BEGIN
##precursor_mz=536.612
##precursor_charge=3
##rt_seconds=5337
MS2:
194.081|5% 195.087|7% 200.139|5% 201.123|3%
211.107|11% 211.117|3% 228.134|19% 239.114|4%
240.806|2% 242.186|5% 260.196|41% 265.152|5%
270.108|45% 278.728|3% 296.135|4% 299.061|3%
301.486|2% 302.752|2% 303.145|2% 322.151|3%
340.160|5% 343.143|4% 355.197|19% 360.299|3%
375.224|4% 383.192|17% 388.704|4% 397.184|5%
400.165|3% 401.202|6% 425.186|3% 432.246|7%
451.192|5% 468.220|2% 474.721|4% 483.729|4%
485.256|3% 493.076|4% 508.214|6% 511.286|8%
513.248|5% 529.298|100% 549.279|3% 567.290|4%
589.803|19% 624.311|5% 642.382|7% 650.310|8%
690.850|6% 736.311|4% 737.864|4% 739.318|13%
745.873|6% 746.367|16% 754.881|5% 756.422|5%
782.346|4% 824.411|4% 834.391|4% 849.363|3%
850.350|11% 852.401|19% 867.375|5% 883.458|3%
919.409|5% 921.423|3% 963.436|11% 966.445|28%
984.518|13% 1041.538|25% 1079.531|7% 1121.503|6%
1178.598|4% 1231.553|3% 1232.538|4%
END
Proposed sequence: VQTTHGPMNIPGDLK (99%)
Modified residues: none
Intensity explained: 75%
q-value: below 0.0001
Species: Chlorobaculum tepidum
Neutral mass: 1606.814 Da
Order not fixed by the main ion series: P7-M8, L14-K15
Peaks accounted for:
int(HG) 195.09
a2 200.14
b2-NH3 211.11
int(TH-CO) 211.12
b2 228.13
int(TH) 239.11
y2-H2O 242.19
y2 260.20
y5++ 265.15
int(PGD) 270.11
int(THG) 296.14
int(TTH-H2O) 322.15
int(TTH) 340.16
int(PMN) 343.14
y3 375.22
int(IPGD) 383.19
int(TTHG) 397.18
int(GPMN) 400.17
y4 432.25
int(QTTH) 468.22
b9-H2O++ 474.72
b9++ 483.73
y5-H2O 511.29
y5 529.30
b5-H2O 549.28
b5 567.29
y11++ 589.80
b6 624.31
y6 642.38
y13++ 690.85
y14-H2O++ 745.87
y14-NH3++ 746.37
y14++ 754.88
y7 756.42
a8 824.41
b8-H2O 834.39
b8 852.40
b9 966.45
y9 984.52
y10 1041.54
b10 1079.53
y11 1178.60

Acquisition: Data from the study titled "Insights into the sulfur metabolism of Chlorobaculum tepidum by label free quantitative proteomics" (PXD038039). Species sampled: Chlorobaculum tepidum TLS. The sample: material: whole cell lysate; time: 40 hours post incubation. Digestion: trypsin. Fragmentation was done with HCD.